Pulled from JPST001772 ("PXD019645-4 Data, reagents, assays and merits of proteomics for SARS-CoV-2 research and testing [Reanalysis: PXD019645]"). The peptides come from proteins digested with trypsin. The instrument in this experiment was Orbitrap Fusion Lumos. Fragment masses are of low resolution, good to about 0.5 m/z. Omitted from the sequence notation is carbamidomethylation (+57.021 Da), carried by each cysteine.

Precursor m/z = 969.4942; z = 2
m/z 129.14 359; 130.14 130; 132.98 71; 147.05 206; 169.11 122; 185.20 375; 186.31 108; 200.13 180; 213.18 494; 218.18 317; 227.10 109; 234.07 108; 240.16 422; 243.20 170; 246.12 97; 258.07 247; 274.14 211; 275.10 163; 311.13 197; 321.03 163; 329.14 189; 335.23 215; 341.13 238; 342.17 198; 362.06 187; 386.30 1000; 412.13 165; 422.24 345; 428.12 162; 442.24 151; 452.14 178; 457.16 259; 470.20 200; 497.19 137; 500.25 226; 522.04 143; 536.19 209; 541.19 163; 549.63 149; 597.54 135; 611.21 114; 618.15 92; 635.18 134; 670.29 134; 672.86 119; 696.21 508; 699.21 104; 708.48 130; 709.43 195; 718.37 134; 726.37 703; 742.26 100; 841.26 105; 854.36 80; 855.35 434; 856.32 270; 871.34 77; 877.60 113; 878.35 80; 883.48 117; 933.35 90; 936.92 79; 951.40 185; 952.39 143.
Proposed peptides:
  VLEQAEGKVEEPENPAAK | 0.99
Modifications: none
Calculated monoisotopic mass: 1936.9742 Da
Error: -0.2 ppm
Matched intensity: 43%
Bond coverage: 11 of 17
Fragment ions: 129.14 -> y1-H2O; 147.05 -> y1; 185.20 -> a2; 200.13 -> y2-H2O; 213.18 -> b2; 218.18 -> y2; 342.17 -> b3; 386.30 -> y4; 442.24 -> a4; 452.14 -> b4-H2O; 470.20 -> b4; 500.25 -> y5; 541.19 -> b5; 670.29 -> b6; 726.37 -> y7; 855.35 -> y8; 856.32 -> y8 isotope